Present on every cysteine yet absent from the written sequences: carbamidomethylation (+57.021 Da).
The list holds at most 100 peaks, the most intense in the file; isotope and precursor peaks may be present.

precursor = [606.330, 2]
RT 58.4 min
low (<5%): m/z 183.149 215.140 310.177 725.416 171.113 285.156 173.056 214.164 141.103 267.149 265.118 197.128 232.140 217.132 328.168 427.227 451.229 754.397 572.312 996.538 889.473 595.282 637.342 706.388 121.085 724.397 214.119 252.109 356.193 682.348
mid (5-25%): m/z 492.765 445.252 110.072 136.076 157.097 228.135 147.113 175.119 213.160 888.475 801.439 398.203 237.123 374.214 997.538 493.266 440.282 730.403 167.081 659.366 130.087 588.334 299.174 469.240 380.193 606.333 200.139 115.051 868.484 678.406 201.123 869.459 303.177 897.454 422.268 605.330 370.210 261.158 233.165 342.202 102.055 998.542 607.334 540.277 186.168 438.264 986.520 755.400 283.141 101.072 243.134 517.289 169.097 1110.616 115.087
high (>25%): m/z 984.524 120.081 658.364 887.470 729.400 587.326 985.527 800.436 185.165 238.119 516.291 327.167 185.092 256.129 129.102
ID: [+43.0058]-AIPSAAAAAAAAGR
ID confidence: very high, 99%
Chemical formula: C50H86N18O17 | Theoretical neutral mass: 1210.6418 Da | Explained intensity: 62% | Cleavages seen: 13 of 13 | Organism: Homo sapiens | Stretches of unproven order: none
Matched peaks: b1 (115.051), internal-PS-CO (157.097), internal-PS-H2O (167.081), y1 (175.119), internal-PS (185.092), a2 (200.139), internal-AAA (214.119), b2 (228.135), y2 (232.140), internal-PSA-H2O (238.119), internal-PSA (256.129), internal-AAAA (285.156), y3 (303.177), internal-PSAA (327.167), internal-PSAA isotope (328.168), y4 (374.214), internal-PSAAA (398.203), y5 (445.252), internal-PSAAAA (469.240), y12++ (492.765), y12++ isotope (493.266), y6 (516.291), y6 isotope (517.289), y7 (587.326), y7 isotope (588.334), y8 (658.364), y8 isotope (659.366), y9 (729.400), y9 isotope (730.403), y10 (800.436), y10 isotope (801.439), y11-H2O (869.459), y11 (887.470), y11 isotope (888.475), y11 2nd isotope (889.473), y12 (984.524), y12 isotope (985.527)

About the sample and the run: Taxonomy: Homo sapiens. Fragmentation type: HCD.